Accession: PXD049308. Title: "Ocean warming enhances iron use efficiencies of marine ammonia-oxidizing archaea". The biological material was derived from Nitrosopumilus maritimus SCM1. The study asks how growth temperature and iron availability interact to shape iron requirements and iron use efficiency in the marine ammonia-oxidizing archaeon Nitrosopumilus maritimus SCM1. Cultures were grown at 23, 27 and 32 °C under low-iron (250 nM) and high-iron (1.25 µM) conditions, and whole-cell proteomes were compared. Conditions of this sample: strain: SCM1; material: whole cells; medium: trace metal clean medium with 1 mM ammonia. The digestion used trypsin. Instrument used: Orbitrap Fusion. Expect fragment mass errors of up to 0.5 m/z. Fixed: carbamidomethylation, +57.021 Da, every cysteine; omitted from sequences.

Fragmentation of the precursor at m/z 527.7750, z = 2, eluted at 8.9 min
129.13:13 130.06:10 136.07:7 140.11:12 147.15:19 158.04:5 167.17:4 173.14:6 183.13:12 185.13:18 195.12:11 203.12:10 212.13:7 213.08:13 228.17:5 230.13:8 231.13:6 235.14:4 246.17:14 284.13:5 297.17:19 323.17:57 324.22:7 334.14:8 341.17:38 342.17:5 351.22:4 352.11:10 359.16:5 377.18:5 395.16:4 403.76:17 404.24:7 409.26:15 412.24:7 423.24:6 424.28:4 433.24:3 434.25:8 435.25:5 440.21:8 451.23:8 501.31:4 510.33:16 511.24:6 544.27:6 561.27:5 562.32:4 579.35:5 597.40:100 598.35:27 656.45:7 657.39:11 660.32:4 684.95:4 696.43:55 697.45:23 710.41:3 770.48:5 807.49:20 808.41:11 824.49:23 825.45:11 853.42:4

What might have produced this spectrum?
ETQVSTYVK (prob. 99%)

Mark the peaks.
y1-H2O: 129.13
imm(Y): 136.07
y1: 147.15
a2: 203.12
b2-H2O: 213.08
y2-H2O: 228.17
b2: 231.13
y2: 246.17
b3-H2O: 341.17
b3: 359.16
y7-H2O^2: 403.76
y3: 409.26
b4-H2O: 440.21
y4: 510.33
y4 13C: 511.24
y5-H2O: 579.35
y5: 597.40
y5 13C: 598.35
y6: 696.43
y6 13C: 697.45
y7-NH3: 807.49
y7-NH3 13C: 808.41
y7: 824.49
y7 13C: 825.45

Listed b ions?
b2 and b3.